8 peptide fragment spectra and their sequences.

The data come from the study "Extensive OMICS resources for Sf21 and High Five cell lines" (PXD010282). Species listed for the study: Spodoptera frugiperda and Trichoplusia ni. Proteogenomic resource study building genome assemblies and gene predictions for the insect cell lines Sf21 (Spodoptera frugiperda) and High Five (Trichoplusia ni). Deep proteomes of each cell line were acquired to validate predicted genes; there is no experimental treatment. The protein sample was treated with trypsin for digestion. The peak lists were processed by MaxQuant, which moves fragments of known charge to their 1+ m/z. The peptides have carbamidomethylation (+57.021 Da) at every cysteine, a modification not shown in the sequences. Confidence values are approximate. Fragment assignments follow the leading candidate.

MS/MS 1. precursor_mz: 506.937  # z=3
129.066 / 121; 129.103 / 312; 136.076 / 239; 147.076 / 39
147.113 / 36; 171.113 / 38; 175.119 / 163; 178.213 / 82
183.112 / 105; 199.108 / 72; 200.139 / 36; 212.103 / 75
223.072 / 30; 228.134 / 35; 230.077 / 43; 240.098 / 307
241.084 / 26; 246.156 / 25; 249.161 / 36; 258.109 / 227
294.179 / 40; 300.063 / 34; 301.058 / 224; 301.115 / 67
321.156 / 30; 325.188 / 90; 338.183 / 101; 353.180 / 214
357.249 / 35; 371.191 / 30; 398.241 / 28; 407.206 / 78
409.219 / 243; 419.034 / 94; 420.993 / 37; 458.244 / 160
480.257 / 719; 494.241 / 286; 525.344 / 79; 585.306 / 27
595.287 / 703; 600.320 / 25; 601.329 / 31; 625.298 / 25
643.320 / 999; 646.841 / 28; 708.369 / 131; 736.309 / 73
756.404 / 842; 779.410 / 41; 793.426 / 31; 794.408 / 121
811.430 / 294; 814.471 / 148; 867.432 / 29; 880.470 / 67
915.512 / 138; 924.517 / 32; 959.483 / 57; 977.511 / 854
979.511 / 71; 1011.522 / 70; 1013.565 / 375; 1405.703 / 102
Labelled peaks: 977.51 y9, 480.26 y9-H2O(2+), 595.29 y5, 811.43 b8, 494.24 y4, 175.12 y1, 708.37 y6, 794.41 b8-NH3, 1405.70 y13, 407.21 y3, 301.12 internal-NDA, 779.41 y7, 200.14 a2, 228.13 b2, 924.52 b9, 793.43 b8-H2O, 398.24 internal-AKPT
Proposed sequence: LNDAKPTAITSTMR
Certainty: 99%
Elemental formula: C63H111N19O22S
Calculated mass: 1517.7872 Da
Explained intensity: 37%
Cleavages seen: 9 of 13

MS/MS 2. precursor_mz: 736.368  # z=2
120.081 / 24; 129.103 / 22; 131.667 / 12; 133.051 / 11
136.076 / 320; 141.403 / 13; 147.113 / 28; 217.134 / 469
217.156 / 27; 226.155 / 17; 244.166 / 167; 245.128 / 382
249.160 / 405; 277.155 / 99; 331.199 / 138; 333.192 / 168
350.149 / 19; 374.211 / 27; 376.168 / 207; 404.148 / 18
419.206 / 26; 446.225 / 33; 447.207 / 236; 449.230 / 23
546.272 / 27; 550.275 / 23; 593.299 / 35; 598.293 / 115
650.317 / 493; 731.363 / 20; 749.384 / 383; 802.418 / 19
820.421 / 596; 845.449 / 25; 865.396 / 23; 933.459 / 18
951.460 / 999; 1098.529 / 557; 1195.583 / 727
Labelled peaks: 951.46 y9, 1195.58 y11, 820.42 y8, 1098.53 y10, 650.32 y6, 217.13 internal-PF-CO, 249.16 a2, 749.38 y7, 245.13 internal-PF, 136.08 immonium Y, 447.21 internal-PFMA, 376.17 internal-PFM, 244.17 y2, 331.20 y3, 598.29 y11(2+), 277.16 b2, 593.30 y5, 446.23 y4, 147.11 y1, 374.21 b3, 546.27 internal-PFMAV, 120.08 immonium F, 129.10 y1-H2O, 933.46 y9-H2O, 226.16 y2-H2O
Proposed sequence: YLPFMAVGFDSPK
Certainty: 99%
Elemental formula: C71H102N14O18S
Calculated mass: 1470.7217 Da
Explained intensity: 94%
Cleavages seen: 11 of 12

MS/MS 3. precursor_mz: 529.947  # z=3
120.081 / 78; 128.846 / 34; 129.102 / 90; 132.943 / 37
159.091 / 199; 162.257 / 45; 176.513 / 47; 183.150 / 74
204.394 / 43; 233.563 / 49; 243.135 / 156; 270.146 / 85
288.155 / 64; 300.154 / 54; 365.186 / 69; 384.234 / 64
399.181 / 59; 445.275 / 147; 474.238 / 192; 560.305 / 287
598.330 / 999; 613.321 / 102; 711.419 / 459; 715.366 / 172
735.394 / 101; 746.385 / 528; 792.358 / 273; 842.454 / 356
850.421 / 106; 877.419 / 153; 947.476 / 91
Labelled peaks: 598.33 b6, 746.39 y6, 711.42 b7, 842.45 b8, 560.31 y5, 159.09 immonium W, 877.42 y7, 445.28 y4, 129.10 y1-H2O, 365.19 y6-NH3(2+), 384.23 b4
Proposed sequence: RGGLVDLMWDGQLK
Certainty: 90%
Elemental formula: C70H114N20O20S
Calculated mass: 1586.8239 Da
Explained intensity: 64%
Cleavages seen: 6 of 13

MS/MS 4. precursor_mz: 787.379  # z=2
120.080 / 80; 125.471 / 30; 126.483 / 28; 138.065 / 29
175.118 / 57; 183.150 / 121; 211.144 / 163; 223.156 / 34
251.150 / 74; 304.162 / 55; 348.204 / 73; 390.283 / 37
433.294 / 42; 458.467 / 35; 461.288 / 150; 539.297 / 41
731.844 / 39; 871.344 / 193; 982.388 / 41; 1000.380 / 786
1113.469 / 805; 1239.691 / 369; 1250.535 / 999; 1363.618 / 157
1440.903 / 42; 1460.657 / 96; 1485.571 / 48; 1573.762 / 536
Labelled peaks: 1250.54 y9, 1113.47 y8, 1000.38 y7, 871.34 y6, 211.14 b2, 1363.62 y10, 461.29 b4, 183.15 a2, 1460.66 y11, 120.08 immonium F, 251.15 internal-IH, 348.20 internal-PIH, 175.12 y1, 304.16 y2, 433.29 a4, 982.39 y7-H2O, 223.16 internal-IH-CO
Proposed sequence: LPIHIECFMEER
Certainty: 99%
Elemental formula: C69H108N18O20S2
Calculated mass: 1572.7429 Da
Explained intensity: 76%
Cleavages seen: 8 of 11
Taxon: Trichoplusia ni

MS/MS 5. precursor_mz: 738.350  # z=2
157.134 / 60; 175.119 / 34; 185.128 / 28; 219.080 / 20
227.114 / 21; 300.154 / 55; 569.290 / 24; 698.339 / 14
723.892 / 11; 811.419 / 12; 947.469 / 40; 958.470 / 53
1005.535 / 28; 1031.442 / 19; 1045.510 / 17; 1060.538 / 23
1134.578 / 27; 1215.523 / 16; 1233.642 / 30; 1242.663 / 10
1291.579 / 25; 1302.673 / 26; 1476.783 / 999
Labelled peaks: 157.13 a2, 300.15 b3, 958.47 y8, 185.13 b2, 1291.58 y11, 1045.51 y9
Proposed sequence: AIDMSPDLDKEIE
Certainty: 90%
Elemental formula: C62H102N14O25S
Calculated mass: 1474.6861 Da
Explained intensity: 15%
Cleavages seen: 4 of 12
Taxon: Trichoplusia ni

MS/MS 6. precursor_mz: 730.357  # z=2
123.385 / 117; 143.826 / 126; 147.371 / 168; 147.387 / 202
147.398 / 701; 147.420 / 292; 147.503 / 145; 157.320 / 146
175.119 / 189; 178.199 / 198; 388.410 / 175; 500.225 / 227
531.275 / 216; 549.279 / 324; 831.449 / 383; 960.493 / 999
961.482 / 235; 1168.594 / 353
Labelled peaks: 960.49 y8, 831.45 y7, 1168.59 y10, 549.28 y9(2+), 500.23 b4, 175.12 y1
Proposed sequence: YQAHETSAHFIR
Certainty: 90%
Elemental formula: C65H94N20O19
Calculated mass: 1458.7004 Da
Explained intensity: 48%
Cleavages seen: 5 of 11

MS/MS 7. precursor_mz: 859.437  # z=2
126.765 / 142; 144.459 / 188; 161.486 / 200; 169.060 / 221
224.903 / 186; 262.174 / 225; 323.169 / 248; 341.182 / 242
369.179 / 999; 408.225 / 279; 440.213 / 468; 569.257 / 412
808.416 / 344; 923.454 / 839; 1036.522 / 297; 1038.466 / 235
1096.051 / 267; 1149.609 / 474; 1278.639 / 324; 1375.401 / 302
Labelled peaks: 369.18 b4, 923.45 y8, 1149.61 y10, 440.21 b5, 569.26 b6, 808.42 y7, 1278.64 y11, 1036.52 y9, 408.23 y3, 341.18 a4
Proposed sequence: [-17.0265]-QASVAELLDTLADNFK
Certainty: 90%
Elemental formula: C76H120N18O27
Calculated mass: 1716.8570 Da
Explained intensity: 68%
Cleavages seen: 7 of 15
Taxon: Trichoplusia ni

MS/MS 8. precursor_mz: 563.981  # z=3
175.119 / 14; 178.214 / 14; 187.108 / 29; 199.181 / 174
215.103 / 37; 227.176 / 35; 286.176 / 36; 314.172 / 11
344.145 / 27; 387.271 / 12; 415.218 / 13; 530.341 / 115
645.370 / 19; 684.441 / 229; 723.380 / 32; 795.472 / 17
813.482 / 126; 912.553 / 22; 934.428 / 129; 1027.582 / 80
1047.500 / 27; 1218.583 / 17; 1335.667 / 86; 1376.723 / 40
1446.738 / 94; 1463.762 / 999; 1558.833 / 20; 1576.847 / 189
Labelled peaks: 1463.76 y12, 1576.85 y13, 199.18 a2, 530.34 y4, 1446.74 y12-NH3, 1376.72 y11, 227.18 b2, 723.38 y12-H2O(2+), 1558.83 y13-H2O, 645.37 y5
Proposed sequence: LISAERDFIDQRVK
Certainty: 90%
Elemental formula: C74H124N22O23
Calculated mass: 1688.9210 Da
Explained intensity: 65%
Cleavages seen: 5 of 13
Taxon: Trichoplusia ni